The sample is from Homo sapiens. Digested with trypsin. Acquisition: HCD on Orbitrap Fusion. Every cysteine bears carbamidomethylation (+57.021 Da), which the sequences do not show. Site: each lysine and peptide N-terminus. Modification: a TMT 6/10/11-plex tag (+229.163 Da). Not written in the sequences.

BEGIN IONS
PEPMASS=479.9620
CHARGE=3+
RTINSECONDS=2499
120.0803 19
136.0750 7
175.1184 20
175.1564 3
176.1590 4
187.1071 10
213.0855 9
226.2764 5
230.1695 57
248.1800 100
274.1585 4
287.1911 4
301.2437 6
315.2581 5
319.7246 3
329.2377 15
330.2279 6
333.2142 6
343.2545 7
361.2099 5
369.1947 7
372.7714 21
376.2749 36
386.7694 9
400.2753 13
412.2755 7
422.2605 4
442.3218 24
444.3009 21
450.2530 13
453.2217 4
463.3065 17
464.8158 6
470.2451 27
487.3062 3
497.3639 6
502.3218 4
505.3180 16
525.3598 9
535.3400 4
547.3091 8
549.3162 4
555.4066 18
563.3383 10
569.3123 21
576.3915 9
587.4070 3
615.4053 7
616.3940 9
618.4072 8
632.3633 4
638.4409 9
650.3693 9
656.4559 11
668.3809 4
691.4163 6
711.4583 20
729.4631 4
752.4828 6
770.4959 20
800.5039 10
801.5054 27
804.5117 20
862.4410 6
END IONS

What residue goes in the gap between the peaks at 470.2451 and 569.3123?
Observed 99.0672, residue mass 99.0684, matched to valine (V).

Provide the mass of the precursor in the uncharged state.
M = (m/z − 1.00728) × 3 = 1436.864 Da.

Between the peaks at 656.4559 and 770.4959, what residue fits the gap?
Gap of 114.0400 observed, consistent with residue mass 114.0429 for asparagine (N).

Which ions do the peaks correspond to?
175.1184 [y1] | 369.1947 [y3] | 470.2451 [y4] | 569.3123 [y5] | 668.3809 [y6] | 329.2377 [b1] | 442.3218 [b2] | 555.4066 [b3] | 656.4559 [b4] | 770.4959 [b5] | 453.2217 [y4-NH3] | 650.3693 [y6-H2O] | 638.4409 [b4-H2O] | 752.4828 [b5-H2O] | 301.2437 [a1] | 230.1695 [tag ion]

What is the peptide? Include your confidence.
VLLTNVVTGHR, 99%

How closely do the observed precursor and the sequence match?
Compared with the calculated m/z (479.9628), the error amounts to -1.7 ppm.

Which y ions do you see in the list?
y1, y3, y4, y5 and y6.

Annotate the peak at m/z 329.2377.
mz=329.2377; ion=b1; description=the first residue (V), charge 1+